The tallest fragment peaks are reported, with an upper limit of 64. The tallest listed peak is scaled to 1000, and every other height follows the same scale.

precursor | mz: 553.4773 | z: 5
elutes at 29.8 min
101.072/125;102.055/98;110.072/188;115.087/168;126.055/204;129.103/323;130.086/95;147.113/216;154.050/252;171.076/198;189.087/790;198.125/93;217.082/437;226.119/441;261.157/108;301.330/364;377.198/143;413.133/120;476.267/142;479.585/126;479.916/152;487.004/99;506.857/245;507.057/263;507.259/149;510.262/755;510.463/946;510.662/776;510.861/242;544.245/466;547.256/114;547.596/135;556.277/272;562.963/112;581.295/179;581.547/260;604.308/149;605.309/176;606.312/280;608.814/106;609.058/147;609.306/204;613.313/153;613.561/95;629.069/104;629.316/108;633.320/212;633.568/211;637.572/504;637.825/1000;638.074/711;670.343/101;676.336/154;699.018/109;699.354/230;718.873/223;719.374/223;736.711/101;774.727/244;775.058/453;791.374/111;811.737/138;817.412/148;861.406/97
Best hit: SEPQNLGGAAGRSRGVDLHEQSQQNK, 90%
PTMs: none; Chemical formula: C111H183N41O42; Error: +2.1 ppm; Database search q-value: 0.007; Organism: Mus musculus; Neutral mass: 2762.350 Da
Matched peaks:
mz,ion
101.072,immonium Q
102.055,immonium E
110.072,immonium H
129.103,y1-H2O
130.086,y1-NH3
147.113,y1
189.087,a2
217.082,b2
261.157,y2
510.262,y24^5
510.463,y24^5 iso1
510.662,y24^5 iso2
510.861,y24^5 iso3
556.277,y9++
604.308,y5
699.018,y20+++
699.354,y20+++ iso1
736.711,y21+++
774.727,y22+++
775.058,y22+++ iso1
817.412,y23+++
861.406,y7

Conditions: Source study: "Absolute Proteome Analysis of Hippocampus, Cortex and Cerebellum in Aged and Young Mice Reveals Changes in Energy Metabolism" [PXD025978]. Organism: Mus musculus. Sample details: strain: C57BL/10J; extract: SDS lysate, MED FASP LysC and trypsin digest. Digestion was done with trypsin. Tandem mass spectra were obtained on Q Exactive HF by means of HCD fragmentation.